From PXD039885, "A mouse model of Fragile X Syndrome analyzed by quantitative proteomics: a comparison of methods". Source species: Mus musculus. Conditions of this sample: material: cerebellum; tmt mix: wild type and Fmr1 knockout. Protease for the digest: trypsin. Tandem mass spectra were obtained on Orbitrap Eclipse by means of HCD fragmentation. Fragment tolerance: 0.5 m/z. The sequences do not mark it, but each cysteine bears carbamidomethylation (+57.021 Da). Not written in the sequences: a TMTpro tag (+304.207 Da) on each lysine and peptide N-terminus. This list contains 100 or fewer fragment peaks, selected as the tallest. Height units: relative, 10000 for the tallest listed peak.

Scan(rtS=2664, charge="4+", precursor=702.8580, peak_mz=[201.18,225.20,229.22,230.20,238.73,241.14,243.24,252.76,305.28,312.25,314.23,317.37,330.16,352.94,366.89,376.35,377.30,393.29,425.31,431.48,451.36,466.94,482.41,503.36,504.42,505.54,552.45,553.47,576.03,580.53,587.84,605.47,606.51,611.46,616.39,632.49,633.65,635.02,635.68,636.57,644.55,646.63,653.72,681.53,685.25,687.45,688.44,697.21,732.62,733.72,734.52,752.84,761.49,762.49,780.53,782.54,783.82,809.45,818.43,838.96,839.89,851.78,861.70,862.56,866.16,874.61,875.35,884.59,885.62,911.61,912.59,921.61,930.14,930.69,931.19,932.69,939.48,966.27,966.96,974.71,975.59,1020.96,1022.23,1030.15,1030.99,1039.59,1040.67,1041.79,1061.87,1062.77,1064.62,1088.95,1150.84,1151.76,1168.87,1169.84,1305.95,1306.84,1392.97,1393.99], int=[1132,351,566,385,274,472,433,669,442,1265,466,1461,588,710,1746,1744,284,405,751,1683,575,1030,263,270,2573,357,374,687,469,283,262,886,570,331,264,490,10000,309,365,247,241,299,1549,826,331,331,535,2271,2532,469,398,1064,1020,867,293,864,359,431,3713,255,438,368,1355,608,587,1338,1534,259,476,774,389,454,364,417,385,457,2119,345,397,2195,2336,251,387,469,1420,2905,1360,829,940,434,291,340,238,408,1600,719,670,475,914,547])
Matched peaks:
312.25,y2 +HR
425.31,y3 +L
553.47,y4 +Q
681.53,y5 +Q
782.54,y6 +T
911.61,y7 +E
1168.87,y9 +QE
653.72,y10 2+ +H
1392.97,y11 +S
697.21,y11 2+
761.49,y12 2+ +E
874.61,y14 2+ +LL
974.71,y16 2+ +AE
376.35,b1 +A
504.42,b2 +Q
633.65,b3 +E
317.37,b3 2+
732.62,b4 +V
366.89,b4 2+
861.70,b5 +E
431.48,b5 2+
932.69,b6 +A
466.94,b6 2+
1061.87,b7 +E
605.47,a3
752.84,b11 2+ or y12-H2O 2+
377.30,b1 isotope
505.54,b2 isotope
733.72,b4 isotope
862.56,b5 isotope
912.59,y7 isotope
1062.77,b7 isotope
1169.84,y9 isotope
1393.99,y11 isotope
Candidate: AQEVEAELLESHQEETQQLHR [high]
Molecular formula: C112[13C]7H191N33[15N]2O43
Precursor mass error: +0.7 ppm
Intensity explained: 54%
Cleavages seen: 17 of 20
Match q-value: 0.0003
Organism: Mus musculus
Precursor neutral mass: 2807.403 Da
Order not shown by the fragments: Q13-E14, H20-R21